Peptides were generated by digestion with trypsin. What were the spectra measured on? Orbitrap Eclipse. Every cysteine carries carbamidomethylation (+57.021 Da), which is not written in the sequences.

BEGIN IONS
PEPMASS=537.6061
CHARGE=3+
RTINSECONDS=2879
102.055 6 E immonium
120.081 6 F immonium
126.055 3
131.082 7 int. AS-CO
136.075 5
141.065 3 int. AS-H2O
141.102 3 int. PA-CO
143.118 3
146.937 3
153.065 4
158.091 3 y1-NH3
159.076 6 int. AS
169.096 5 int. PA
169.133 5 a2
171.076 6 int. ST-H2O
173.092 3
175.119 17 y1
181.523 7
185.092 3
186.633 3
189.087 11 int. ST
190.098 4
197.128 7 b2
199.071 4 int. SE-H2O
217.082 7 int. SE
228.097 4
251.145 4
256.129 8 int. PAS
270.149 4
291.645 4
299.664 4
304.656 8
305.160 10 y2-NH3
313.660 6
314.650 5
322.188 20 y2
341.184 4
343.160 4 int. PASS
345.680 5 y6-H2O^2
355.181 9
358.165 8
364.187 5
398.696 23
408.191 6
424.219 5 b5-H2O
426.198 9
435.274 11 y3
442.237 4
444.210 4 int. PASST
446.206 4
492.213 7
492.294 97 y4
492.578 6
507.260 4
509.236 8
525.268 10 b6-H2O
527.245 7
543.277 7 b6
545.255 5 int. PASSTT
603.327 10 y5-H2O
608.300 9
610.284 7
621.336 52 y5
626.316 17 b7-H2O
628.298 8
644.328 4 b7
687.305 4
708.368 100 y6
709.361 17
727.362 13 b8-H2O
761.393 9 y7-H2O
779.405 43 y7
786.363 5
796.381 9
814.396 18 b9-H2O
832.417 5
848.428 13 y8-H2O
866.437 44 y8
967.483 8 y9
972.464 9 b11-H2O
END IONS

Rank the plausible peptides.
1. VPASSTTTSASEGIFR (99%)